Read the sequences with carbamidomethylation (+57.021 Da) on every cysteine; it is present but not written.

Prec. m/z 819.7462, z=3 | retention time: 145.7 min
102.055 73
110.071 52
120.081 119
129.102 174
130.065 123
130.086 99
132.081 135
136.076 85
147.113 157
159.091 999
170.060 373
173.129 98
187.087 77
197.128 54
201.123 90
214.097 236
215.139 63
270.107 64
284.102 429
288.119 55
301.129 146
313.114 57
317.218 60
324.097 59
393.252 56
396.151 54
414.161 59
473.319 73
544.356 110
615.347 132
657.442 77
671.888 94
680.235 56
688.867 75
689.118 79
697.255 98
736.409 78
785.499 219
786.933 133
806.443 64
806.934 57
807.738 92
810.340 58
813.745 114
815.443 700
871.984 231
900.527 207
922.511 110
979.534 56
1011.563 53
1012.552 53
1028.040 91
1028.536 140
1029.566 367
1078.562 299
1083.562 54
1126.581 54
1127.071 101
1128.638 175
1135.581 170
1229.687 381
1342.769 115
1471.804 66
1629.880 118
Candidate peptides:
#1 WNTDN[Ammonia-loss]TLGTEITVEDQLARGLK (confidence 0.60)
Measured neutral mass: 2456.217 Da
Fragment ions: 147.113 = y1 +K; 317.218 = y3 +GL; 473.319 = y4 +R; 544.356 = y5 +A; 657.442 = y6 +L; 785.499 = y7 +Q; 393.252 = y7^2; 900.527 = y8 +D; 1029.566 = y9 +E; 1128.638 = y10 +V; 1229.687 = y11 +T; 615.347 = y11^2; 1342.769 = y12 +I; 671.888 = y12^2; 1471.804 = y13 +E; 736.409 = y13^2; 786.933 = y14^2 +T; 1629.880 = y15 +G; 815.443 = y15^2; 871.984 = y16^2 +L; 922.511 = y17^2 +T; 1028.536 = y19^2 +DN[Ammonia-loss]; 301.129 = b2 +WN; 129.102 = y1-H2O; 130.086 = y1-NH3; 1011.563 = y9-H2O; 806.443 = y15-H2O^2; 806.934 = y15-NH3^2; 1127.071 = y21-H2O^2; 284.102 = b2-NH3; 697.255 = b6-H2O; 810.340 = b7-H2O; 813.745 = prec-H2O^3; 173.129 = internal TV-CO; 197.128 = internal TL-H2O; 201.123 = internal TV; 215.139 = internal TL; 270.107 = internal GTE-H2O; 288.119 = internal GTE; 102.055 = immonium E; 159.091 = immonium W

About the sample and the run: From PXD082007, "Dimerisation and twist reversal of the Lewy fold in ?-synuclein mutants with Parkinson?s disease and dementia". Sample origin: Homo sapiens. Sarkosyl-insoluble pellets dissolved in hexafluoroisopropanol, dried, reduced/alkylated in urea, digested with Lys-C then trypsin, desalted on C18/Poros R3 stage tips; label-free LC-MS/MS on Q Exactive Plus Orbitrap. Recorded for this sample: material: brain; extract: sarkosyl-insoluble fraction; method: label-free LC-MS/MS, Q Exactive Plus. The proteins had been digested by trypsin. Fragmented using HCD.